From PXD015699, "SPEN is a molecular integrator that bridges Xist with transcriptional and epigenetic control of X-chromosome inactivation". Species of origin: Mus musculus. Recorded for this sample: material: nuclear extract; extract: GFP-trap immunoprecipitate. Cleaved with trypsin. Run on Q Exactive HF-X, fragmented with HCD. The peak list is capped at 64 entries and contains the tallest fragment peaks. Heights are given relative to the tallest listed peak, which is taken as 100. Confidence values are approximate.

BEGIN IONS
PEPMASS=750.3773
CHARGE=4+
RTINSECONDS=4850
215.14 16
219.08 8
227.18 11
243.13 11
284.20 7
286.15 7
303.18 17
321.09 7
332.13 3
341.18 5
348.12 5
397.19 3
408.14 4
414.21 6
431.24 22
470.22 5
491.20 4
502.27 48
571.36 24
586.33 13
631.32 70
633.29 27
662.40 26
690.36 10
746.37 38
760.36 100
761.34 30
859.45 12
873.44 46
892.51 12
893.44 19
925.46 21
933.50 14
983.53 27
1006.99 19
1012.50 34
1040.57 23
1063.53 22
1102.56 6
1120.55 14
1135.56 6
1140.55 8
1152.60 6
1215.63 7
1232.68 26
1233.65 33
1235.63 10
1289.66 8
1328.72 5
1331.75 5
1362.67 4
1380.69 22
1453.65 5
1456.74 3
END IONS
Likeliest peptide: IKTTMDLMEGIFPKDEYLLEEAQQR - almost certain
Backbone bonds with an ion: 12 of 24
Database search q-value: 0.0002
Taxon: Mus musculus
Residues the ladder does not order: I1-D6, L7-E9, I11-F12, P13-E16, Q24-R25
Interpreted peaks: y6 at 760.36 | y5 at 631.32 | y4 at 502.27 | y7 at 873.44 | internal-PKDEYL at 746.37 | internal-PKDEY at 633.29 | b12 at 1380.69 | b9 at 1063.53 | y3 at 431.24 | b16++ at 925.46 | b17++ at 1006.99 | y2 at 303.18 | internal-LE-CO at 215.14 | b10 at 1120.55 | internal-LL at 227.18 | internal-LE at 243.13 | b6 at 690.36 | y2-NH3 at 286.15 | y3-NH3 at 414.21 | internal-PKD at 341.18 | internal-TMD at 348.12 | internal-DEY at 408.14 | internal-MDLM at 491.20 | b12-H2O at 1362.67
Looks chimeric with: AVITEEFKVPDKMVGFIIGR (3+, m/z 750.42): b3 at 284.20 | y6 at 662.40 | y8 at 892.51 | y11 at 1232.68 | y12 at 1331.75